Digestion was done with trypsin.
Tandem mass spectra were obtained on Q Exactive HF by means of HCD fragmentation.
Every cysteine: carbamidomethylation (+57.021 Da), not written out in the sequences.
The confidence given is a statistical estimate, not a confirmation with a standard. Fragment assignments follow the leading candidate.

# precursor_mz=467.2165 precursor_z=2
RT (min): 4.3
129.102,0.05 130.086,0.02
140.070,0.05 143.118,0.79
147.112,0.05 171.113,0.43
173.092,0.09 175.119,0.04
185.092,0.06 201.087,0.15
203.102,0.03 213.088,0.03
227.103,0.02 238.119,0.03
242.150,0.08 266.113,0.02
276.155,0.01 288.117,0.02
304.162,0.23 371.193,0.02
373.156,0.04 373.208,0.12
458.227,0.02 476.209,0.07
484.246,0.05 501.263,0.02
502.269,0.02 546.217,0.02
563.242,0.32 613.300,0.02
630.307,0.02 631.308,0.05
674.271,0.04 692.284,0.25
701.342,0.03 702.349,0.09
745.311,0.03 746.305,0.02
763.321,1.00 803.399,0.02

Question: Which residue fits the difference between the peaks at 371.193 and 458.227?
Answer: They sit 87.034 apart, and that matches serine (S) (residue mass 87.032).

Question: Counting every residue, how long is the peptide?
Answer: Residues: 9.

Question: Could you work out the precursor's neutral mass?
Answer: Result 932.418 Da; calc: (m/z − 1.00728) × 2.

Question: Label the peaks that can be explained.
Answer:
143.12,a2
171.11,b2
173.09,internal AE-CO
175.12,y1
201.09,internal AE
242.15,b3
288.12,internal AES
304.16,y2
371.19,b4
373.16,y7-H2O 2+
458.23,b5
476.21,y4
546.22,y5-NH3
563.24,y5
674.27,y6-H2O
692.28,y6
745.31,y7-H2O
763.32,y7

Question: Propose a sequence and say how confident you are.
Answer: AVAESGDER (confidence 99%)
Further peaks fit a co-eluting peptide: ETAEQPEK [z=2] - y1 147.11, y2 276.16, y3 373.21, y4 501.26, y5 630.31, y6 701.34